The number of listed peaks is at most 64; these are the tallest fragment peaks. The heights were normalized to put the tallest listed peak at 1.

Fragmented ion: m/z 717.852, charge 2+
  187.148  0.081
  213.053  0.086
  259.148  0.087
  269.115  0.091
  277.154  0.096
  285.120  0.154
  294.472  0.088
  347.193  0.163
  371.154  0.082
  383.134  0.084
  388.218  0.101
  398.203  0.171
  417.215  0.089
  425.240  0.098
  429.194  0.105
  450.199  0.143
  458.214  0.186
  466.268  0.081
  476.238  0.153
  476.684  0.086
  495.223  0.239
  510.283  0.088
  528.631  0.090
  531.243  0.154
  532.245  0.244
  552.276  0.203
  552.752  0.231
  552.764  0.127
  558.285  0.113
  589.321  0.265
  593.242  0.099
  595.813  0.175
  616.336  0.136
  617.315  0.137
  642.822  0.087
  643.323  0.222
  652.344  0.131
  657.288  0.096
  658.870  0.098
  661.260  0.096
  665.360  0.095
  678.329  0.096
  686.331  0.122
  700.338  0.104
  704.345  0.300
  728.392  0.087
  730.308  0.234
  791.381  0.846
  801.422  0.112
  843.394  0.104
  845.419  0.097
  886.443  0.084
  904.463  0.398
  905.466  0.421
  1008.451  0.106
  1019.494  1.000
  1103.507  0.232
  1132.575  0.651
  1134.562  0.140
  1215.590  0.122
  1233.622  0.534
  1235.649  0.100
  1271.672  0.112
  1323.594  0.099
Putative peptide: no reliable match
Precursor neutral mass: 1433.689 Da

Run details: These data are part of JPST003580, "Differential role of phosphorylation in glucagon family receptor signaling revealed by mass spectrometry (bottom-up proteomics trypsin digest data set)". Sample source (organism): Homo sapiens. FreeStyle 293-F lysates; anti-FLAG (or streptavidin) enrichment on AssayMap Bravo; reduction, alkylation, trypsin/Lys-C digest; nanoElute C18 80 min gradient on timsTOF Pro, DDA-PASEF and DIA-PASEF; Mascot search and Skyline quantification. Digestion enzyme: trypsin.